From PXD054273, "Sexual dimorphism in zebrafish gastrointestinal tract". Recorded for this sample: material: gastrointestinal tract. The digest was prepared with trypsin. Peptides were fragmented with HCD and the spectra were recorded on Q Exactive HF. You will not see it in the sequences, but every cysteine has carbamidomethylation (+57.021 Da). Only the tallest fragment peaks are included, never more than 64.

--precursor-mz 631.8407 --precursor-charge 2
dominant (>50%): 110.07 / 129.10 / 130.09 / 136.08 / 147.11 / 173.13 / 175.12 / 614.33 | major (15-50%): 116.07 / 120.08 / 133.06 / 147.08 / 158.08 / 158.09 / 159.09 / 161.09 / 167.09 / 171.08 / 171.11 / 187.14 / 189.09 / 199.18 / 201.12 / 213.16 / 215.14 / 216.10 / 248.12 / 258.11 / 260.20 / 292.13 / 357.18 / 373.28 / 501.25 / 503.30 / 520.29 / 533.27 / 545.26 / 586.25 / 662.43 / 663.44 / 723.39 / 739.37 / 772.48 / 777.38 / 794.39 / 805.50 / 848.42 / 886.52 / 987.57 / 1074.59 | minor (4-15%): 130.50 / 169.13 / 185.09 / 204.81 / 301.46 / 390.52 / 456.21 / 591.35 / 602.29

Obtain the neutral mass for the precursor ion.
Applying (m/z − 1.00728) × 2 yields 1261.667 Da.

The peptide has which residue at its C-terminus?
The residue is lysine (K).

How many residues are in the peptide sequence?
Length: 11 residues.

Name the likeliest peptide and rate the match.
TSSTNNWVLIK
Estimated confidence: 99%

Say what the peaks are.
[(129.10, "y1-H2O"), (130.09, "y1-NH3"), (147.11, "y1"), (159.09, "imm(W)"), (161.09, "a2"), (171.08, "b2-H2O"), (189.09, "b2"), (248.12, "a3"), (258.11, "b3-H2O"), (260.20, "y2"), (373.28, "y3"), (772.48, "y6"), (886.52, "y7"), (987.57, "y8"), (1074.59, "y9")]

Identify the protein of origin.
AP-3 complex subunit delta-1 (ap3d1, A0A8M3AM99), residues 230 to 240.

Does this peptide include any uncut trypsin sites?
Count: 0.